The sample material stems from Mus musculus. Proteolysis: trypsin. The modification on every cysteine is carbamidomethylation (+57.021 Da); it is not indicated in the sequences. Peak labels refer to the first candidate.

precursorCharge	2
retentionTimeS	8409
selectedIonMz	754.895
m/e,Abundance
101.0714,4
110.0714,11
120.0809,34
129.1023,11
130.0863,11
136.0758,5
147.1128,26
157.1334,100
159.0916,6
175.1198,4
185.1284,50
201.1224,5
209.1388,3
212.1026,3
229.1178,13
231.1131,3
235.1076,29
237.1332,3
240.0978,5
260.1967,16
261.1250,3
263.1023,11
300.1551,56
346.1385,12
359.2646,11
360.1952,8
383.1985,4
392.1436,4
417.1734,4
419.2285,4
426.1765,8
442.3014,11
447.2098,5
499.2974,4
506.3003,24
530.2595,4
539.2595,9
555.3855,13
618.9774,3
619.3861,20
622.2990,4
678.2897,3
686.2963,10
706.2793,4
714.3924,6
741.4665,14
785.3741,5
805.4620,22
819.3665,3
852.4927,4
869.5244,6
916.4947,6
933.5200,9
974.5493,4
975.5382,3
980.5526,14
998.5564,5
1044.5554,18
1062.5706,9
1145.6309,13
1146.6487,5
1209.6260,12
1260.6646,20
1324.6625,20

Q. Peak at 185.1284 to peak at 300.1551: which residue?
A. The distance between the peaks is 115.0267, which fits the residue mass of aspartate (D), 115.0269.

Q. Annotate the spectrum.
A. y(1) (147.1128), y(2) (260.1967), y(3) (359.2646), y(4) (506.3003), y(5) (619.3861), y(6) (805.4620), y(7) (933.5200), y(8) (1062.5706), y(9) (1209.6260), y(10) (1324.6625), b(2) (185.1284), b(3) (300.1551), y(1)-H2O (129.1023), y(1)-NH3 (130.0863), y(4)-CH4SO (442.3014), y(5)-CH4SO (555.3855), y(6)-CH4SO (741.4665), y(7)-CH4SO (869.5244), y(7)-NH3 (916.4947), y(8)-H2O (1044.5554), y(9)-CH4SO (1145.6309), y(10)-CH4SO (1260.6646), a(2) (157.1334), internal LD-CO (201.1224), internal LD (229.1178), internal DF-CO (235.1076), internal LM[+15.9949] (261.1250), internal DF (263.1023), internal LM[+15.9949]V (360.1952), internal DFT[+27.9949] (392.1436), imm(Q) (101.0714), imm(F) (120.0809), imm(W) (159.0916)

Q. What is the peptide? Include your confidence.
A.
  ALDFT[+27.9949]QWLM[+15.9949]VLK [good]

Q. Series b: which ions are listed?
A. b2 and b3.

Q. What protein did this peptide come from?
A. Sarcoplasmic/endoplasmic reticulum calcium ATPase 1 (Atp2a1, Q8R429), residues 961 to 972.